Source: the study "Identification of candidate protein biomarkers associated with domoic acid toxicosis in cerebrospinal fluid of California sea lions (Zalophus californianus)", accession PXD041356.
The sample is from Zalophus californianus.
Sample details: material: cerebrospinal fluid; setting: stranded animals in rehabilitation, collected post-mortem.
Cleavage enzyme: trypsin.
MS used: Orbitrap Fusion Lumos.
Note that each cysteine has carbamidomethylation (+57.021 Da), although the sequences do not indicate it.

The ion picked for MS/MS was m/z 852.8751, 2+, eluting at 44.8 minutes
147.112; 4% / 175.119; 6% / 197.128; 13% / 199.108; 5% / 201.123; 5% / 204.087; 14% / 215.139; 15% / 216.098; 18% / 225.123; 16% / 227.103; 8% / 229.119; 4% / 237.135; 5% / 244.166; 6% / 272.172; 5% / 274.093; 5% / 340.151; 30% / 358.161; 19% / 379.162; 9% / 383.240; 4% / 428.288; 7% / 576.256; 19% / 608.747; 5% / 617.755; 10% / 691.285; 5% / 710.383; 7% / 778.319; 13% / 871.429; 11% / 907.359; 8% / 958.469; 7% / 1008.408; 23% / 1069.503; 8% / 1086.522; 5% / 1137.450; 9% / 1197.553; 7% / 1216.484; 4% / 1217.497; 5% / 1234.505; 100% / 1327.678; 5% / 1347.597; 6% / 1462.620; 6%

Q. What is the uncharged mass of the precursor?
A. That works out to 1703.736 Da: (m/z − 1.00728) × 2.

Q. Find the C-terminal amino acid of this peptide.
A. R, that is, arginine.

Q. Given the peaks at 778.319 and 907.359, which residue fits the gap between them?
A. With a residue mass of 129.043, glutamate (E) matches the gap of 129.040.

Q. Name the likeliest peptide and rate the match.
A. {"EIDLPETESDSGCPR": "99%"}

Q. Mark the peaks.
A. y1 at 175.119, internal PE-CO at 199.108, internal ID-CO at 201.123, a2 at 215.139, b2-H2O at 225.123, internal PE at 227.103, internal ID at 229.119, y2 at 272.172, b3-H2O at 340.151, b3 at 358.161, y5 at 576.256, y11-H2O^2 at 608.747, y11^2 at 617.755, y6 at 691.285, y7 at 778.319, y8 at 907.359, y9 at 1008.408, y10 at 1137.450, y11-H2O at 1216.484, y11-H2O iso1 at 1217.497, y11 at 1234.505, y12 at 1347.597, y13 at 1462.620

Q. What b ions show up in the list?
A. b3.

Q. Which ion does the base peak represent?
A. The peak at m/z 1234.505 is y11: the last 11 residues (PETESDSGCPR), charge 1+.

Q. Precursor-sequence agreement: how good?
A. The calculated value is m/z 852.8727, and the resulting error is +2.8 ppm.